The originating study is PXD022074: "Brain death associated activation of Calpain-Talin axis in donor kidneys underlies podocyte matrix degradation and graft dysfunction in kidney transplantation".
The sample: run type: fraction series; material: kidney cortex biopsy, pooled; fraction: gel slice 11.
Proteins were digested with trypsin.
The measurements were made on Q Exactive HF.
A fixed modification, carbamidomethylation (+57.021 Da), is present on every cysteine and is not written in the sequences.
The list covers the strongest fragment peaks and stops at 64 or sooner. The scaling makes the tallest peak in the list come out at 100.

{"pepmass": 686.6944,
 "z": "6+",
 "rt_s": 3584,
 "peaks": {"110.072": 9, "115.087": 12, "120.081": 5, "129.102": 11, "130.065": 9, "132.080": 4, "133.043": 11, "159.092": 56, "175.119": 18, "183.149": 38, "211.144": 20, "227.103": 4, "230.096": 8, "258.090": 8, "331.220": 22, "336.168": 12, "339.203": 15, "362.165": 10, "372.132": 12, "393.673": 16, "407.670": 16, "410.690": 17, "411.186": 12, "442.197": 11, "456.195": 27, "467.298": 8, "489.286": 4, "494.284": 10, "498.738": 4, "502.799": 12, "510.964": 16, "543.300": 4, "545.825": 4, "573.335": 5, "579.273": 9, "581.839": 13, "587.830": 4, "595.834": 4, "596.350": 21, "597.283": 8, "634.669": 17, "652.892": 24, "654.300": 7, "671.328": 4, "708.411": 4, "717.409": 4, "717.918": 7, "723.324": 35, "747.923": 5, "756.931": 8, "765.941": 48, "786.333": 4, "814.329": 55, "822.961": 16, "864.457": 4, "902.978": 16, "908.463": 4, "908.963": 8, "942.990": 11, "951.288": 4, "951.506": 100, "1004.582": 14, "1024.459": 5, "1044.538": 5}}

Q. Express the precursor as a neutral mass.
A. 4114.123 Da, where the mass equals 6 times (m/z − 1.00728).

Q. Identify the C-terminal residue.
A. Arginine (R).

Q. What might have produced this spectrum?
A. CLHSVGCPLPLQKPLVNNWPCNPELTLIAHLPDRR (0.99)

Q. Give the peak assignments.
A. imm(H) (110.072), a_1 (133.043), imm(W) (159.092), y_1 (175.119), internal-PL-CO (183.149), internal-PL (211.144), internal-PE (227.103), internal-CP-CO (230.096), internal-CP (258.090), y_2 (331.220), internal-PLQ (339.203), internal-PCN (372.132), b_7²⁺ (407.670), b_3 (411.186), b_8²⁺ (456.195), internal-PLQK (467.298), y_8²⁺ (489.286), y_13³⁺ (510.964), y_4 (543.300), y_9²⁺ (545.825), b_5-H2O (579.273), y_10-NH3²⁺ (587.830), y_10²⁺ (596.350), b_5 (597.283), y_16³⁺ (634.669), y_11²⁺ (652.892), b_6 (654.300), y_12-H2O²⁺ (708.411), y_12²⁺ (717.409), y_13-H2O²⁺ (756.931), y_13²⁺ (765.941), a_7 (786.333), b_7 (814.329), y_14²⁺ (822.961), y_15²⁺ (902.978), y_16-NH3²⁺ (942.990), y_16²⁺ (951.506), b_9 (1024.459), y_17²⁺ (1044.538)

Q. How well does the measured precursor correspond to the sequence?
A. Calc. m/z 686.6936, error +1.2 ppm.

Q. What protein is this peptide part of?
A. Phosphoenolpyruvate carboxykinase, cytosolic [GTP] (PCK1, P35558), residues 192 to 226.

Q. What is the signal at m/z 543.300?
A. At m/z 543.300 the ion is y_4, which denotes the last 4 residues (PDRR), charge 1+.

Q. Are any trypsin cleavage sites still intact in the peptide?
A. 1, after R34.